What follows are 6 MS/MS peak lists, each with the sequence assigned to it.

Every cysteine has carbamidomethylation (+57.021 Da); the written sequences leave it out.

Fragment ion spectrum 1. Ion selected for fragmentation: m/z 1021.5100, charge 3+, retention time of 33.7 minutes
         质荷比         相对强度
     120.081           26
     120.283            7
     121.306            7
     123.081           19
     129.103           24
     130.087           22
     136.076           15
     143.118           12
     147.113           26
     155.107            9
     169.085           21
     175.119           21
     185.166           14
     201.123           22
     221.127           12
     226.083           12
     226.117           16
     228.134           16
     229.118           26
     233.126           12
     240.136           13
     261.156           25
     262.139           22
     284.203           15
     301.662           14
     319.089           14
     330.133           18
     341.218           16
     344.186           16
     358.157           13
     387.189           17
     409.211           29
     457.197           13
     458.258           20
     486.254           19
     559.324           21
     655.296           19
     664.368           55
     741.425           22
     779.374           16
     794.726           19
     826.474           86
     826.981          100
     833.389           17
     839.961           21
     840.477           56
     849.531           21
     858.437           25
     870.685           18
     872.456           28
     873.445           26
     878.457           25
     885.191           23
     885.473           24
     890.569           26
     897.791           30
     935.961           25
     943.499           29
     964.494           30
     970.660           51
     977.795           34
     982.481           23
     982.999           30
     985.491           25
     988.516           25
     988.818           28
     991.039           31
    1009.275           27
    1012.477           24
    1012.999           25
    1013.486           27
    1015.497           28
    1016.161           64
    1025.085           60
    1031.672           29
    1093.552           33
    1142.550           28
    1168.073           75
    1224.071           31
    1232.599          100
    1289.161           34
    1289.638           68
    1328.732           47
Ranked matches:
1. VGTDLLEEEITKFEEHVQSVDIAAFN(deam)K - probable
Peak assignments:
120.081	immonium F
129.103	a2
130.087	y1-NH3
147.113	y1
240.136	b3-H2O
262.139	y2
387.189	int. GTDL
409.211	y3
458.258	a5
486.254	b5
664.368	y6
858.437	b15-H2O++
878.457	y8
935.961	b16++
982.481	y17++
985.491	b17++
1015.497	p-H2O+++
1093.552	y10
1142.550	b20++
1168.073	y20++
1224.071	y21-NH3++
1232.599	y21++
1289.161	y22++

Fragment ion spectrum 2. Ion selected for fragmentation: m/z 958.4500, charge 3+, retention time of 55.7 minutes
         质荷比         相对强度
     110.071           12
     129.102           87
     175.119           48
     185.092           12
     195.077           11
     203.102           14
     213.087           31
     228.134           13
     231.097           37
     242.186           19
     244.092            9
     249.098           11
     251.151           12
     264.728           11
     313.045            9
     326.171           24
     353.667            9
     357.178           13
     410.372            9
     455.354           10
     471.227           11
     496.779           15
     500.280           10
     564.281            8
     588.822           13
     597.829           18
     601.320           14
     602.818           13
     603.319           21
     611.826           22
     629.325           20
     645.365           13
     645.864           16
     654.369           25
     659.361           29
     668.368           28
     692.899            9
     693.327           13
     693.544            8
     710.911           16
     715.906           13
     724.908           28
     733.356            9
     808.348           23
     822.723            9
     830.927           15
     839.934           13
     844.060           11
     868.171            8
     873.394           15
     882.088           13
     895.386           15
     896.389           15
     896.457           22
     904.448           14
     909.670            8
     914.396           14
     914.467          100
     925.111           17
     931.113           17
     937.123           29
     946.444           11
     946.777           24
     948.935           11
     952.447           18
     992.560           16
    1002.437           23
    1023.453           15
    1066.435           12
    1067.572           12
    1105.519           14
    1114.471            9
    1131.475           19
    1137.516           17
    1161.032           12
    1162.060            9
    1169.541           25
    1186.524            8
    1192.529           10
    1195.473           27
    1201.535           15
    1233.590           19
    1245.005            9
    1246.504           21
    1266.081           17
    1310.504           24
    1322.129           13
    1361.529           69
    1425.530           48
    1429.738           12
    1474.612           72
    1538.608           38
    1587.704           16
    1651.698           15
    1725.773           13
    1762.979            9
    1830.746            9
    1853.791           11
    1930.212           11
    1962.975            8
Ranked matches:
1. ETIKENIKEHLLDDEEEDEEIM(ox)R - secure
Peak assignments:
110.071	immonium H
175.119	y1
203.102	a2
213.087	b2-H2O
231.097	b2
326.171	b3-H2O
357.178	int. ENI
500.280	y4-CH4SO
564.281	y4
601.320	b5
602.818	b10-H2O++
611.826	b10++
629.325	y5-CH4SO
659.361	b11-H2O++
668.368	b11++
693.327	y5
715.906	b12-H2O++
724.908	b12++
808.348	y6
830.927	b14-H2O++
839.934	b14++
844.060	y20+++
873.394	y7-CH4SO
904.448	b15++
952.447	p-H2O+++
1002.437	y8-CH4SO
1023.453	y16++
1066.435	y8
1067.572	b9-H2O
1131.475	y9-CH4SO
1169.541	y19-CH4SO++
1192.529	y19-H2O++
1195.473	y9
1201.535	y19++
1246.504	y10-CH4SO
1310.504	y10
1322.129	y21++
1361.529	y11-CH4SO
1425.530	y11
1474.612	y12-CH4SO
1538.608	y12
1587.704	y13-CH4SO
1651.698	y13
1853.791	y15-CH4SO

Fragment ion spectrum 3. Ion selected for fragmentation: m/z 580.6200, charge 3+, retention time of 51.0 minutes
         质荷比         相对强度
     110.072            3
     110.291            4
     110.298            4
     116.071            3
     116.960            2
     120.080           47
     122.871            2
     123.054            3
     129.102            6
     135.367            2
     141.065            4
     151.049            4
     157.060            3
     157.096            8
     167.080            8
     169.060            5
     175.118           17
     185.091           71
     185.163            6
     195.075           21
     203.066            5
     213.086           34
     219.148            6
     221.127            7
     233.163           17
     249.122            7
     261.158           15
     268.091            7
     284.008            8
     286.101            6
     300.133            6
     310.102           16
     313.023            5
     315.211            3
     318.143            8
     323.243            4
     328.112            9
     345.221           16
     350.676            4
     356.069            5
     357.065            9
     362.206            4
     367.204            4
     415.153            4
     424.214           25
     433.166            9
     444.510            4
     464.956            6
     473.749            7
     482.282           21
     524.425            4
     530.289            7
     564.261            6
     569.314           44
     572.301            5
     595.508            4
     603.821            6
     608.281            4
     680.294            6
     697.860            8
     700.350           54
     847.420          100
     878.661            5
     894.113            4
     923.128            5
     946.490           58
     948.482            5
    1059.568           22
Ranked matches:
1. (ac)-TSDSTFLVFMSHGIR - probable
Peak assignments:
110.072	immonium H
116.071	a1
120.080	immonium F
175.118	y1
203.066	int. SD
213.086	b2-H2O
221.127	int. TF-CO
233.163	int. FL-CO
249.122	int. TF
261.158	int. FL
328.112	b3-H2O
345.221	y3
350.676	y6++
362.206	int. TFL
424.214	y7++
473.749	y8++
482.282	y4
530.289	y9++
569.314	y5
603.821	y10++
697.860	y12++
700.350	y6
847.420	y7
946.490	y8
1059.568	y9

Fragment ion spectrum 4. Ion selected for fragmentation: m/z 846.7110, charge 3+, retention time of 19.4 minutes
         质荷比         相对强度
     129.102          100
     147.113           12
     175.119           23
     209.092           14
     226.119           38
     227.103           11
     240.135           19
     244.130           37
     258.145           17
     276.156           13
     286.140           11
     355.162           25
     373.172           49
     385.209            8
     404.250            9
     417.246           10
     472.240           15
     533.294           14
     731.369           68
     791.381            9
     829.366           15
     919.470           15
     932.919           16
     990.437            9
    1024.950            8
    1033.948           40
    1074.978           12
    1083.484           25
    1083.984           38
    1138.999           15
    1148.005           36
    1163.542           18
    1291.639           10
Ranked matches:
1. DKEVSDDEAEEKEDKEEEKEK - secure
Peak assignments:
129.102	y1-H2O
147.113	y1
226.119	b2-H2O
227.103	b2-NH3
244.130	b2
258.145	y2-H2O
276.156	y2
355.162	b3-H2O
373.172	b3
404.250	y3
472.240	b4
533.294	y4
791.381	y6
919.470	y7
932.919	y15++
990.437	y16++
1024.950	y17-H2O++
1033.948	y17++
1074.978	y18-NH3++
1083.484	y18++
1083.984	y18++ isotope
1138.999	y19-H2O++
1148.005	y19++
1163.542	y9
1291.639	y10

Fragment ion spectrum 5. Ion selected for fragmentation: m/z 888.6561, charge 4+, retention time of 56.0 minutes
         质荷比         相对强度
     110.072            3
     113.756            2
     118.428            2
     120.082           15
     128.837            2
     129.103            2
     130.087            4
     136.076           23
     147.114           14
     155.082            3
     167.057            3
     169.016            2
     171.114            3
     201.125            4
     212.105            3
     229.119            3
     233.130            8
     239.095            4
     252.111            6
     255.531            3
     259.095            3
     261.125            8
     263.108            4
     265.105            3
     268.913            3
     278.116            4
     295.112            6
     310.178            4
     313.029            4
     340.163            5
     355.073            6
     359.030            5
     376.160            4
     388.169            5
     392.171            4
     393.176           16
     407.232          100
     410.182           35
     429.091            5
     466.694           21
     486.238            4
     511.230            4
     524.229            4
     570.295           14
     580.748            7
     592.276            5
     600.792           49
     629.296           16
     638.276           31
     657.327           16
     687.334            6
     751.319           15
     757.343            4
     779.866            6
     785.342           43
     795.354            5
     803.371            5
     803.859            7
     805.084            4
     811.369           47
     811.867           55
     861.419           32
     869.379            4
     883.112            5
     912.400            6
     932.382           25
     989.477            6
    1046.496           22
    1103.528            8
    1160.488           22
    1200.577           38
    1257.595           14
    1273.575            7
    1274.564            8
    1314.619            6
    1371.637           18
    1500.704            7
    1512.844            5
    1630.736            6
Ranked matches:
1. HNSAPMFM(ox)LDLYNAMAVEEGGGPGGQGFSYPYK - secure
Peak assignments:
110.072	immonium H
120.082	immonium F
129.103	y1-H2O
130.087	y1-NH3
136.076	immonium Y
147.114	y1
155.082	int. GP
171.114	int. AV
201.125	int. LD-CO
212.105	int. GGP
229.119	int. LD
233.130	int. YP-CO
252.111	b2
259.095	int. EE
261.125	int. YP
278.116	int. YN
295.112	int. FM(ox)
310.178	y2
340.163	int. PGGQ
388.169	int. NAMA
392.171	b4-H2O
393.176	b7++
407.232	y3
410.182	b4
466.694	b8++
486.238	y8-H2O++
570.295	y4
580.748	b10++
592.276	y11-NH3++
600.792	y11++
629.296	y12++
638.276	b6
657.327	y5
751.319	int. PMFM(ox)LD
785.342	b7
811.369	b14++
811.867	b14++ isotope
861.419	y7
912.400	b16++
932.382	b8
989.477	y8
1046.496	y9
1103.528	y10
1160.488	b10
1200.577	y11
1257.595	y12
1273.575	b11
1314.619	y13
1371.637	y14

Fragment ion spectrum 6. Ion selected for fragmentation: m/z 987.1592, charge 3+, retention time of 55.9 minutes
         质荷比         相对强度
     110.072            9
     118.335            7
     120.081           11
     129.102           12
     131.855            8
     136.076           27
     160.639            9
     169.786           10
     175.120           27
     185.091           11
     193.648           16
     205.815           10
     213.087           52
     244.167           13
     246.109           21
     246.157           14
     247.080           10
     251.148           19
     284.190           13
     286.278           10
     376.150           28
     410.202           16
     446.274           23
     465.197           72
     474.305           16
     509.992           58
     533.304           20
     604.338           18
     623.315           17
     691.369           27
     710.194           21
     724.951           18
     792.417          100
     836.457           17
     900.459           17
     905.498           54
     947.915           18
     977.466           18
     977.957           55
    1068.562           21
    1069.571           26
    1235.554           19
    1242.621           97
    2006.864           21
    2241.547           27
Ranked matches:
1. SGTISTSAAAAAAALEASNASSYLTSASSLAR at M+1 - probable
Peak assignments:
136.076	immonium Y
175.120	y1
246.109	b3
246.157	y2
446.274	y4
533.304	y5
604.338	y6
691.369	y7
792.417	y8
905.498	y9
1068.562	y10
1069.571	y10 isotope
1242.621	y12

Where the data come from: Sample species: Homo sapiens. Digestion of the proteins employed trypsin. Peptides were fragmented with HCD.